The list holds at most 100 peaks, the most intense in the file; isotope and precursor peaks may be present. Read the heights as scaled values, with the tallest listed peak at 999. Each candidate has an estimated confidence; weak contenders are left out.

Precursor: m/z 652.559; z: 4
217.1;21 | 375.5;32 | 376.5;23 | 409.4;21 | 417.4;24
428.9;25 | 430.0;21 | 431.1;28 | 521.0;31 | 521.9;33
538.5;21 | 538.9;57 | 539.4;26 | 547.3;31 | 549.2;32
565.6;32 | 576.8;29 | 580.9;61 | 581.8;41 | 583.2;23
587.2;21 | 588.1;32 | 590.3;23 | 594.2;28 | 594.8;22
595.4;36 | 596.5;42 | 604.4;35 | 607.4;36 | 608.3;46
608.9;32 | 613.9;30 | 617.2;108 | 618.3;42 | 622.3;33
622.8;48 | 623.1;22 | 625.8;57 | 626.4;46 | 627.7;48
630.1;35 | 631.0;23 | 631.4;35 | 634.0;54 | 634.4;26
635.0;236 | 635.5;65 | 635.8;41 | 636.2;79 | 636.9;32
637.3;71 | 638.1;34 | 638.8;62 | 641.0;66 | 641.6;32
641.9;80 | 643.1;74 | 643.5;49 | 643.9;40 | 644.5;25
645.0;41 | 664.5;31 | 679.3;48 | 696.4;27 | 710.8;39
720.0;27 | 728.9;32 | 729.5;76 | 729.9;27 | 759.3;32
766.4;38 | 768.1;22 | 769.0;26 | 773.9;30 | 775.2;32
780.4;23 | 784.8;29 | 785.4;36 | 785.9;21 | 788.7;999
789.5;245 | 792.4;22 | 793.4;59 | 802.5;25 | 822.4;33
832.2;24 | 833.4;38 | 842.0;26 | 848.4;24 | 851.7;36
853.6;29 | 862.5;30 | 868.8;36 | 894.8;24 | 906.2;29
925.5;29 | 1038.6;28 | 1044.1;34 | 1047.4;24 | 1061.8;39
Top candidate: LMFEDEC(cam)ILVDETDRVVGHDSK (99%)
Formula: C110H175N29O40S2
Matched intensity: 20%
Measured neutral mass: 2606.207 Da
Stretches of unproven order: L1-M2, F3-K22
Labelled peaks: y20³⁺ 788.7

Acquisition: Species of origin: Arabidopsis thaliana. Recorded for this sample: strain: Col-0; material: seedlings; time: 12 days growth; extract: Strep-Tactin affinity purification of TST-AGO1 complexes. Digestion of the proteins employed trypsin. The mass spectrometer used was Orbitrap Fusion, with CID as the fragmentation method. Fragment tolerance: 0.5 m/z.